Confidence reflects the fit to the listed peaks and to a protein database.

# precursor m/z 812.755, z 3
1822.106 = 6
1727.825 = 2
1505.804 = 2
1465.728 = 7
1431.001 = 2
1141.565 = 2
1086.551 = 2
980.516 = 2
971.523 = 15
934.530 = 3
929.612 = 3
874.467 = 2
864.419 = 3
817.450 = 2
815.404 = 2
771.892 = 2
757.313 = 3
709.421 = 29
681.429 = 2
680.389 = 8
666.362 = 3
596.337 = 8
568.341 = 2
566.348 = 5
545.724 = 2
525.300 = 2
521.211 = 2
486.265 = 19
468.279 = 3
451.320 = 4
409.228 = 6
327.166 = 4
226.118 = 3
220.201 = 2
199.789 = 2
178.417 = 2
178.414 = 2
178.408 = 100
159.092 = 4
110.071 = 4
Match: (+304.21)-YGAIPQTWEDPGHNDK(+304.21)
Certainty: 99%
Lower-ranked matches: nothing close
Cleavage: one end was not made by the enzyme
Order not fixed by the main ion series: P5-Q6, T7-E9
What each peak is:
immonium H 110.071
immonium W 159.092
int(PQ) 226.118
int(PQT) 327.166
y4^2 409.228
y1 451.320
b1 468.279
y6^2 486.265
int(PGHND) 521.211
b2 525.300
y2 566.348
a3 568.341
b3 596.337
y3 680.389
a4 681.429
b4 709.421
int(PQTWED) 757.313
y4 817.450
y12^2 864.419
y5 874.467
b6 934.530
y6 971.523
y7 1086.551
b10 1465.728
y12 1727.825

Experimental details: The origin of the sample is Homo sapiens. Recorded for this sample: strain: HCT116; material: cell lysate; extract: soluble fraction after 48-58 °C heat gradient; multiplexed treatments: water control, O-acetyl-ADP-ribose, ADP-ribose, nicotinamide, NAD, AMP (1 mM each). Protease used: trypsin. Note that the data were acquired on Orbitrap Fusion Lumos with HCD fragmentation.